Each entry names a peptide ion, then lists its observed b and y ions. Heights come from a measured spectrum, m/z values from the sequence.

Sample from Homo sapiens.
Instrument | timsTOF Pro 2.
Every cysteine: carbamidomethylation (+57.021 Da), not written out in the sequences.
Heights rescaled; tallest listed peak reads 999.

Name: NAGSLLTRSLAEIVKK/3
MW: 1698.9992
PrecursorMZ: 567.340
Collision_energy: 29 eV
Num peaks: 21
407.233 216 b8++
443.225 125 b5
487.360 148 y4
522.332 233 y9++
542.809 328 b11++
556.309 99 b6
572.856 358 y10++
607.330 348 b12++
616.403 109 y5
629.398 148 y11++
657.357 160 b7
685.940 184 y12++
687.440 144 y6
713.407 160 b14++
729.456 226 y13++
757.967 999 y14++
793.485 519 y15++
887.556 63 y8
900.490 166 b9
1213.654 121 b12
1326.738 162 b13

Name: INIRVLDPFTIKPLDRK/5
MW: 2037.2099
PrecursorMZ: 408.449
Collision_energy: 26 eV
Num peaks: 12
378.740 497 y6++
418.241 377 y3
531.325 293 y4
534.814 506 b9++
596.388 333 b5
607.866 422 y10++
628.378 999 y5
721.922 551 y12++
756.473 440 y6
824.499 280 b7
970.604 173 y8
1117.673 289 y9

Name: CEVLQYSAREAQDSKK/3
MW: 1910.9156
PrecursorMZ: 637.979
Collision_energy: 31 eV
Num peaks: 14
290.081 820 b2
389.149 642 b3
502.233 443 b4
554.266 986 b9++
618.788 655 b10++
630.292 953 b5
641.823 999 y11++
654.306 708 b11++
676.362 457 y6
705.852 840 y12++
762.394 609 y13++
775.849 708 b13++
811.928 648 y14++
876.450 708 y15++

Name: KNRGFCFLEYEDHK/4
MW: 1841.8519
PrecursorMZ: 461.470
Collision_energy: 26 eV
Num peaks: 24
284.172 281 y2
302.172 140 b5++
346.156 91 y5++
382.187 418 b6++
399.199 372 y3
399.246 144 b3
410.677 140 y6++
455.721 408 b7++
456.268 56 b4
512.263 341 b8++
528.241 704 y4
576.785 389 b9++
603.336 156 b5
658.316 143 b10++
691.305 999 y5
694.303 39 y10++
763.367 77 b6
780.351 68 b12++
820.347 303 y6
910.435 117 b7
933.431 215 y7
1023.519 101 b8
1080.500 117 y8
1152.562 89 b9

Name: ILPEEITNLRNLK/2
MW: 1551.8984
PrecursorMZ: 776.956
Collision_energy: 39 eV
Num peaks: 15
453.271 666 b4
530.341 633 y4
582.313 209 b5
643.425 790 y5
695.397 431 b6
757.468 503 y6
796.445 653 b7
858.516 411 y7
910.488 496 b8
971.600 607 y8
1023.572 242 b9
1100.642 999 y9
1229.685 327 y10
1293.716 385 b11
1326.738 666 y11

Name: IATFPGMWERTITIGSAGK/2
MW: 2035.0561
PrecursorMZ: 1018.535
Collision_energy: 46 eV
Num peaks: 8
419.225 999 y5
433.245 228 b4
532.309 533 y6
633.357 314 y7
746.441 619 y8
1003.589 105 y10
1403.714 476 b12
1617.846 932 b14

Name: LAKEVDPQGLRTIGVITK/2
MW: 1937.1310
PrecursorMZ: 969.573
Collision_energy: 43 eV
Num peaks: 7
313.223 508 b3
442.266 919 b4
541.334 999 b5
656.361 856 b6
753.414 473 b7
1282.784 642 y12
1397.811 616 y13

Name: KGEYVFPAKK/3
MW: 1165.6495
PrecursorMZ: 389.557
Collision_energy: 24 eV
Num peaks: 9
275.208 912 y2
346.245 337 y3
426.753 941 y7++
443.298 999 y4
478.230 488 b4
577.298 139 b5
590.366 523 y5
724.366 378 b6
852.498 395 y7

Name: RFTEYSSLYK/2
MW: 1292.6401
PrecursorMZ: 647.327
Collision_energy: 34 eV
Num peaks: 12
310.176 769 y2
510.292 481 y4
534.267 963 b4
597.324 798 y5
697.330 489 b5
760.388 554 y6
784.362 611 b6
871.394 460 b7
984.479 999 b8
990.478 280 y8
1137.546 381 y9
1147.542 539 b9

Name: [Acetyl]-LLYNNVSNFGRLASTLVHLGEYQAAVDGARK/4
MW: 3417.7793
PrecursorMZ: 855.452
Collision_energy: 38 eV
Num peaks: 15
431.272 649 y4
546.292 598 b4
546.299 713 y5
645.368 439 y6
716.405 185 y7
757.889 274 y14++
759.404 999 b6
787.442 356 y8
863.965 713 y16++
914.489 700 y17++
915.501 484 y9
958.005 668 y18++
1264.628 490 y12
1377.712 554 y13
1558.794 516 b29++

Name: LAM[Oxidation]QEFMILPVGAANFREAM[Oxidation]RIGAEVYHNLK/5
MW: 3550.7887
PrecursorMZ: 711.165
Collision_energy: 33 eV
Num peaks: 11
332.164 677 b3
511.299 342 y4
589.265 784 b5
674.362 537 y5
736.333 543 b6
867.374 999 b7
902.473 825 y7
953.489 617 b17++
980.458 644 b8
1030.532 583 y9
1143.616 469 y10